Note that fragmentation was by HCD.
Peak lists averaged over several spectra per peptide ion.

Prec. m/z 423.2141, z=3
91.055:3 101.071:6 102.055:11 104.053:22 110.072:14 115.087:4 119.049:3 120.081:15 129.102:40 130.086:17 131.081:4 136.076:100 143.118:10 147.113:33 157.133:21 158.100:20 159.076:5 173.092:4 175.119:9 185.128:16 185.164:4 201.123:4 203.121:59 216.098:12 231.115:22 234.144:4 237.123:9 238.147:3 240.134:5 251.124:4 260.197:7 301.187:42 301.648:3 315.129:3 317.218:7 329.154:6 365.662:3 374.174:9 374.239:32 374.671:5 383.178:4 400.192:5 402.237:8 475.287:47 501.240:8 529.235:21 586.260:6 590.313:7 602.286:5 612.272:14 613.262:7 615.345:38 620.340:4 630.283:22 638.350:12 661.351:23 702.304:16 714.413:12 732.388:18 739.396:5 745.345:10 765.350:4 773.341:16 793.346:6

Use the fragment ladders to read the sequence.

Converting the precursor at m/z 423.2141 (3+) to neutral mass gives 1266.620 Da.

y series from the C-terminal end, starting value H2O + H+ (19.018):
y1 147.113: +128.095 = K
y2 260.197: +113.084 = L/I
y3 317.218: +57.021 = G
y4 374.239: +57.021 = G
y5 475.287: +101.048 = T
y6 638.350: +163.063 = Y
y7 739.396: +101.046 = T
From the last y ion to the whole peptide (MH+): 528.23 = a gap, not read here

With a proton (1.007) as the starting point, the b ladder from the N-terminus reads:
b 329.154: +328.147 = a gap, not read here
b 400.192: +71.038 = A
b 529.235: +129.043 = E
b 630.283: +101.048 = T
b 793.346: +163.063 = Y

That gives (328.147 Da)AETYTGGLK; these steps do not settle the rest. Each L may be isoleucine.

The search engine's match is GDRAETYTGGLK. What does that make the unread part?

Gap 328.147 -> GDR (328.150)
Calculated mass 1266.620 Da; observed 1266.620 Da.

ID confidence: 0.99
Peak annotations: [(102.055, "E immonium"), (129.102, "y1-H2O"), (130.086, "y1-NH3"), (136.076, "Y immonium"), (147.113, "y1"), (216.098, "int TGG"), (238.147, "y5²⁺"), (260.197, "y2"), (317.218, "y3"), (329.154, "b3"), (374.239, "y4"), (400.192, "b4"), (475.287, "y5"), (501.240, "a5"), (529.235, "b5"), (602.286, "a6"), (612.272, "b6-H2O"), (613.262, "b6-NH3"), (620.340, "y6-H2O"), (630.283, "b6"), (638.350, "y6"), (739.396, "y7"), (765.350, "a7"), (793.346, "b7")]